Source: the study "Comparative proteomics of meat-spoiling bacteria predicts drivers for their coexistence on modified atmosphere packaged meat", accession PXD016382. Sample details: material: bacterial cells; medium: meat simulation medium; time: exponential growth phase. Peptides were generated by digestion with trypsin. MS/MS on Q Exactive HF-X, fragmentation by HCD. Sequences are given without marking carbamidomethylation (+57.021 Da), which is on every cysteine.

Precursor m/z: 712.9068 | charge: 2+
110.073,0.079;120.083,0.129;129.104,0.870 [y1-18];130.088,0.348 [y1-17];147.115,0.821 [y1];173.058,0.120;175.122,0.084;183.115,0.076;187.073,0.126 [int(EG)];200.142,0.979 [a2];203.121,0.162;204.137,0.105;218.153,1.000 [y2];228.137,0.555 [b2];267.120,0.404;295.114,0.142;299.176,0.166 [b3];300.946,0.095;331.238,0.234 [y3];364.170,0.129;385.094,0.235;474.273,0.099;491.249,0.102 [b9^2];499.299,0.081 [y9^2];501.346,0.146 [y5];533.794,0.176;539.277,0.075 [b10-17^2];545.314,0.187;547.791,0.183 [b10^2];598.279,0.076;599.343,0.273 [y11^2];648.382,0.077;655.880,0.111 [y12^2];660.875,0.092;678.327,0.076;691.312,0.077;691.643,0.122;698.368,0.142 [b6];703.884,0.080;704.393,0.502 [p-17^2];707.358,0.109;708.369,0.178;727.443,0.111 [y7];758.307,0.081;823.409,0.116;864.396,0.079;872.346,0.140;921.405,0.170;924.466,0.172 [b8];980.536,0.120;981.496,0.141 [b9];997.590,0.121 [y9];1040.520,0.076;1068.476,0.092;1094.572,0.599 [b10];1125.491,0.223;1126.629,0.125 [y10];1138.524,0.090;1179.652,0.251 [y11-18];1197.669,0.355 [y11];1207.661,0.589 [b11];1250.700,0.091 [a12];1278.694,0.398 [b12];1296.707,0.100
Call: NLAENRPEGLIAK (99%)
PTMs: none
Error: +14.5 ppm
Share of listed intensity explained: 69%
Bond coverage: 10 of 12
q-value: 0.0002
Protein: Pyridoxal phosphate homeostasis protein (RAK27_15930, A0AAW9K5Z9)
Taxon: Carnobacterium maltaromaticum
Observed mass: 1423.799 Da